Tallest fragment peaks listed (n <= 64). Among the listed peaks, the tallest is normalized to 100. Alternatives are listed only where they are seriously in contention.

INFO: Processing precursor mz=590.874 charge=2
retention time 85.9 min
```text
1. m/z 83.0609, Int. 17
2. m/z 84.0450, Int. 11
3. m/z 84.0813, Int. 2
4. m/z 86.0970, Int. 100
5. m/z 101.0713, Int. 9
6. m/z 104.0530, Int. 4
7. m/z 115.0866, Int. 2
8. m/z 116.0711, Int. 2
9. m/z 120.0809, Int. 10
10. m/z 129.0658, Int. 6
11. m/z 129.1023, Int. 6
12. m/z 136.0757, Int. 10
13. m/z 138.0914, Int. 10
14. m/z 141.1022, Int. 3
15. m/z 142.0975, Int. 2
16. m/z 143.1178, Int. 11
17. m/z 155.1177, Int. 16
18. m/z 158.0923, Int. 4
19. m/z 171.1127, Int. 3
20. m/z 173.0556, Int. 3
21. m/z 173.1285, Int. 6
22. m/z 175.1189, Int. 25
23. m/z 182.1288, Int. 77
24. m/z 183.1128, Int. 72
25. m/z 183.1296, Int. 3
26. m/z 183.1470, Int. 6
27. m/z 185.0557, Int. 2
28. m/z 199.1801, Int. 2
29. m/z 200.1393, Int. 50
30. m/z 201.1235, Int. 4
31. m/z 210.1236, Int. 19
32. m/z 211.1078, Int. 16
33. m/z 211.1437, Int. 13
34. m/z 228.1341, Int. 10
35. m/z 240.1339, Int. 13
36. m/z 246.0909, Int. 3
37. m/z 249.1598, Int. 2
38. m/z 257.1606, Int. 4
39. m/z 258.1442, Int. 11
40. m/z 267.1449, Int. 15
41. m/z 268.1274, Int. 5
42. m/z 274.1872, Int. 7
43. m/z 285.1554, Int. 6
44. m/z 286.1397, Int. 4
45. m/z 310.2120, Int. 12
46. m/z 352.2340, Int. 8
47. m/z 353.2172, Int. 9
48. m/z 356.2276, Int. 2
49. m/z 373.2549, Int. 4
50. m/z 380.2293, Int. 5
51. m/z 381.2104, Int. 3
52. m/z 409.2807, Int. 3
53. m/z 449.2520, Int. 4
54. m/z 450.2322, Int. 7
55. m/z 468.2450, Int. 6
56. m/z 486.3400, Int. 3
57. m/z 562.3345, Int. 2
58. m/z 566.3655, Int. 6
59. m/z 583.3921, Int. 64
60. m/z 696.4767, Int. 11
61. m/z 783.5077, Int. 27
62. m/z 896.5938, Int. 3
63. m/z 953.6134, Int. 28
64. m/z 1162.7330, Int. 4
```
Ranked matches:
* QVGLSLPLVVR (near certain)
Elemental formula: C54H97N15O14
Monoisotopic mass: 1179.7339 Da
Cleavages seen: 9 of 10
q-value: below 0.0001
From protein: Succinate--CoA ligase [ADP-forming] subunit beta (sucC, A0A0B6AYZ8)
Protein positions: 338-348
Order not shown by the fragments: Q1-V2
Annotated peaks:
86.0970: immonium L/I
183.1128: int. LS-H2O
583.3921: y5
200.1393: a2
953.6134: y9
783.5077: y7
175.1189: y1
210.1236: b2-H2O
211.1078: b2-NH3
267.1449: b3-H2O
211.1437: int. LP
240.1339: int. GLS-H2O
310.2120: int. PLV
696.4767: y6
258.1442: int. GLS
143.1178: int. GL-CO
84.0450: immonium Q-NH3
228.1341: b2
101.0713: a1
274.1872: y2
183.1470: int. LP-CO
566.3655: y5-NH3
285.1554: b3
468.2450: b5-NH3
173.1285: int. LS-CO
268.1274: b3-NH3
380.2293: b4-H2O
201.1235: int. LS
373.2549: y3
257.1606: a3
158.0923: y1-NH3
381.2104: b4-NH3
171.1127: int. GL
896.5938: y8
486.3400: y4
409.2807: int. PLVV
356.2276: y3-NH3

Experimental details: The sample was taken from Priestia megaterium NBRC 15308 = ATCC 14581. Sample conditions: strain: NBRC 15308 (ATCC 14581). The proteins were cleaved with trypsin. Instrument for these spectra: Q Exactive.